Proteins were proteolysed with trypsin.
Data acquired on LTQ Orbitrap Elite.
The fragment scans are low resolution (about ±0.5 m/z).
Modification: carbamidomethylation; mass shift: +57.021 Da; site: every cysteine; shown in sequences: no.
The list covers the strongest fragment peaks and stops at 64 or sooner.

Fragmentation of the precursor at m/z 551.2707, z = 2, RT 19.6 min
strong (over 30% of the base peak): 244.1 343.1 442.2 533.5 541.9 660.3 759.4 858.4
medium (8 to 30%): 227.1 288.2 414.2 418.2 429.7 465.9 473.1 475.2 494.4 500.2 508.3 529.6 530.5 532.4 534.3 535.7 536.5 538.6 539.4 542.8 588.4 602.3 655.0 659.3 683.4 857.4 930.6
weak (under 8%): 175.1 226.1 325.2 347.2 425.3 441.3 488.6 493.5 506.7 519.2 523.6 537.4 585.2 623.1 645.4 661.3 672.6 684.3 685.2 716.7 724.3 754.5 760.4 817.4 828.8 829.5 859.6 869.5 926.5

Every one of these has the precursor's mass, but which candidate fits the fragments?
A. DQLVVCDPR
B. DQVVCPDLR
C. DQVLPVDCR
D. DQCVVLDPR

(B)
The b and y ion matches total 5 for A, 12 for B, 7 for C and 7 for D.

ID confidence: 99%
Peak identities:
ion	m/z
y6	759.4
y5	660.3
parent-H2O^2+	541.9
b3	343.1
y7	858.4
b2	244.1
b4	442.2
y4	500.2
b5	602.3
b2-NH3	227.1
y2	288.2
y7^2+	429.7
a4	414.2
y1	175.1
y5 iso1	661.3
b3-H2O	325.2
y6 iso1	760.4
b4-NH3	425.3
b2-H2O	226.1
y7 iso1	859.6
b5-NH3	585.2